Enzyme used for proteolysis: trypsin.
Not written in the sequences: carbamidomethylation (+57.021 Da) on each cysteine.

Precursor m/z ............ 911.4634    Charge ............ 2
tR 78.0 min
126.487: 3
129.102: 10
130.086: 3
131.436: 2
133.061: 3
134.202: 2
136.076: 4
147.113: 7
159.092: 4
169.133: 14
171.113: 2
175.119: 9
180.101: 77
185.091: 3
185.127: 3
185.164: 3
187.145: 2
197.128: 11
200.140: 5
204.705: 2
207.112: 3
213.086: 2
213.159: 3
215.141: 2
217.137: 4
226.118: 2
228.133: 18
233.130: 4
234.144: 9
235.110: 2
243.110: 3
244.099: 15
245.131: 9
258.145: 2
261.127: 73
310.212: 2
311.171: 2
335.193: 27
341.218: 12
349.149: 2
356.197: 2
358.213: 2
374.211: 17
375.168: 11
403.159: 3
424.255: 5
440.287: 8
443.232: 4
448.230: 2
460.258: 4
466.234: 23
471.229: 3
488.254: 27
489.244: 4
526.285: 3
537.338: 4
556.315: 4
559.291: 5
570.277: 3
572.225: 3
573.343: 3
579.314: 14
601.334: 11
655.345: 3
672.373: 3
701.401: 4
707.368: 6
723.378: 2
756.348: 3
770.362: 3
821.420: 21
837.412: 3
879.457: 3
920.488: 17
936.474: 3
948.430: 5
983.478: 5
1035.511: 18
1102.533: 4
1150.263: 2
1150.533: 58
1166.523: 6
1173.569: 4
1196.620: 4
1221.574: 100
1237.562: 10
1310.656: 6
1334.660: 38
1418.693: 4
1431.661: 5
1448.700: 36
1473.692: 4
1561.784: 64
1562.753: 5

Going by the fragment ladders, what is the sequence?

The precursor ion at m/z 911.4634 carries charge 2+, so its neutral mass is 1820.912 Da.

The y series is read from the C-terminus and starts from water plus a proton (19.018):
y1 147.113: +128.095 = K
y2 234.144: +87.031 = S
y3 335.193: +101.049 = T
y4 466.234: +131.041 = M
y5 579.314: +113.080 = L/I
y6 707.368: +128.054 = Q
y7 821.420: +114.052 = N
y8 920.488: +99.068 = V
y9 1035.511: +115.023 = D
y10 1150.533: +115.022 = D
y11 1221.574: +71.041 = A
y12 1334.660: +113.086 = L/I
y13 1448.700: +114.040 = N
y14 1561.784: +113.084 = L/I
MH+ exceeds the last y ion by 260.14, corresponding to perhaps F + L/I, or L/I + M(+15.99), or P + Y (order unknown)

With a proton (1.007) as the starting point, the b ladder from the N-terminus reads:
b2 261.127: +260.120 = perhaps L/I + M(+15.99), or P + Y (order unknown)
b3 374.211: +113.084 = L/I
b4 488.254: +114.043 = N
b5 601.334: +113.080 = L/I
b6 672.373: +71.039 = A

That gives [gap 260.120]LNLADDVNQLMTSK; these steps do not settle the rest. Each L may be isoleucine.

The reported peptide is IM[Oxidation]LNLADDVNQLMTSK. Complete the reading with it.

- IM[Oxidation]: calculated 260.119, observed 260.120
Its calculated mass is 1820.901 Da, and the precursor gives 1820.912.

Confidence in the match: 90%
Peak identities: 129.102 (y1-18) | 130.086 (y1-17) | 147.113 (y1) | 185.127 (int. LA) | 197.128 (b2-64) | 200.140 (int. LN-28) | 217.137 (int. LM-28) | 228.133 (int. LN) | 233.130 (a2) | 234.144 (y2) | 243.110 (int. NQ) | 245.131 (int. LM) | 261.127 (b2) | 310.212 (b3-64) | 335.193 (y3) | 341.218 (int. LNL) | 356.197 (b3-18) | 374.211 (b3) | 375.168 (int. M[Oxidation]LN) | 424.255 (b4-64) | 460.258 (a4) | 466.234 (y4) | 471.229 (b4-17) | 488.254 (b4) | 537.338 (b5-64) | 573.343 (a5) | 579.314 (y5) | 601.334 (b5) | 655.345 (b6-17) | 672.373 (b6) | 707.368 (y6) | 821.420 (y7) | 879.457 (precursor-64^2+) | 920.488 (y8) | 983.478 (b9-18) | 1035.511 (y9) | 1150.533 (y10) | 1221.574 (y11) | 1334.660 (y12) | 1431.661 (y13-17) | 1448.700 (y13) | 1561.784 (y14)